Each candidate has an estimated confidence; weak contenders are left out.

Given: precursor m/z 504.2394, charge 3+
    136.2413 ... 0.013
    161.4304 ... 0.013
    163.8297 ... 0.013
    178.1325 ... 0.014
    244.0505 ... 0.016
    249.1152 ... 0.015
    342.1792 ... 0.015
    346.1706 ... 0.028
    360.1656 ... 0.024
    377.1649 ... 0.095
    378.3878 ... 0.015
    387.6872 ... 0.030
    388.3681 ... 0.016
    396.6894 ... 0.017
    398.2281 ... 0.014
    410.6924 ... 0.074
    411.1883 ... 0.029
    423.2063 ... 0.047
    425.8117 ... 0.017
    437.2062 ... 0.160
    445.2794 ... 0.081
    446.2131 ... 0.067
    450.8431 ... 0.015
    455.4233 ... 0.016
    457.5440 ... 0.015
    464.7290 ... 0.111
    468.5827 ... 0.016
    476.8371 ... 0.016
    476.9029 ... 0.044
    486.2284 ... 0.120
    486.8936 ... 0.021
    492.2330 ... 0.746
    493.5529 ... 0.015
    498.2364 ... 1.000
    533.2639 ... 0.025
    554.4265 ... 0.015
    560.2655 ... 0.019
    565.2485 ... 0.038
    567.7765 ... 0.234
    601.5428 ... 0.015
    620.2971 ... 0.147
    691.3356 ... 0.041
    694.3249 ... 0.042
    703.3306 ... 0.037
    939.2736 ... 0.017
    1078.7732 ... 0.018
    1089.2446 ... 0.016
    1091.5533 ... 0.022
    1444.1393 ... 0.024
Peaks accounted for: y(7)++ (346.1706), b(7)++ (360.1656), y(4) (377.1649), y(8)-H2O++ (387.6872), y(8)++ (396.6894), b(8)++ (410.6924), b(9)-H2O++ (437.2062), b(9)++ (446.2131), y(10)-H2O++ (464.7290), precursor-H2O+++ (498.2364), y(5) (533.2639), b(5) (565.2485), b(11)++ (567.7765), y(6) (620.2971), y(7) (691.3356), b(14)-H2O++ (694.3249), b(14)++ (703.3306)
Peptide: RM[Oxidation]FGGPGTASRPSSS (0.95)
Mods: oxidation on M2
Formula: C61H99N21O22S
Error: -2.0 ppm
Share of listed intensity explained: 59%
Backbone bonds with an ion: 7 of 14
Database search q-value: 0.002
Source protein: Vimentin (VIM, P08670)
Protein positions: 13-27
Protein's organism: Homo sapiens
Order not shown by the fragments: R1-G5, P6-G7, P12-S14

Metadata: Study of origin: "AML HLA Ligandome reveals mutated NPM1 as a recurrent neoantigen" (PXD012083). Sample: Homo sapiens. The sample: material: peripheral blood mononuclear cells; clinical group: acute myeloid leukemia; extract: HLA-bound peptides (immunoprecipitation). Sample preparation did not include digestion with a protease. These are CID spectra.